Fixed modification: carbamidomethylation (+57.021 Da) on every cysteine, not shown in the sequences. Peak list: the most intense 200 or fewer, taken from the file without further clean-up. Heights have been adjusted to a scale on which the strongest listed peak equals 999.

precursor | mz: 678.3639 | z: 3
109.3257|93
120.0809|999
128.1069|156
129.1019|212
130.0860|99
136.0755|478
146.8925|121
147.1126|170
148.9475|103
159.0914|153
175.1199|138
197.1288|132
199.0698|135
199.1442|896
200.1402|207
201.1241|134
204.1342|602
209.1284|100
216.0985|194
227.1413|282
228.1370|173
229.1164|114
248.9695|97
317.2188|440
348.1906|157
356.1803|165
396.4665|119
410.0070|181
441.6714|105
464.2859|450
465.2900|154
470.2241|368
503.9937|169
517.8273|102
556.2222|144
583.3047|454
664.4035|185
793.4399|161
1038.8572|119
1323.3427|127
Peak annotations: y1 +K 147.1126 | y2 +G 204.1342 | y3 +L 317.2188 | y4 +F 464.2859 | y6 +SL 664.4035 | y7 +E 793.4399 | b2 +[Acetyl]-AI 227.1413 | b3 +E 356.1803 | b4 +N 470.2241 | b5 +I 583.3047 | y1-H2O 129.1019 | y1-NH3 130.0860 | b2-H2O 209.1284 | a2 199.1442 | internal-SL 201.1241 | internal-TN 216.0985 | internal-ID 229.1164 | internal-SLF 348.1906 | immonium F 120.0809 | y4 iso1 465.2900
Proposed peptide: [Acetyl]-AIENIDTLTNLESLFLGK, probability 99%
Mass error: -1.5 ppm
Backbone bonds with an ion: 10 of 17
Organism: Homo sapiens
Neutral mass: 2032.070 Da
Order taken from the database: A1-I2, D6-L11, S13-L14

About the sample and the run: Sample species: Homo sapiens. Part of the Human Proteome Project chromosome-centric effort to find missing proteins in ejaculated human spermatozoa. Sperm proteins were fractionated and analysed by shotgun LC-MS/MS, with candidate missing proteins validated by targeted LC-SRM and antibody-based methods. The digest was prepared with trypsin. The technique used to fragment the peptides was HCD.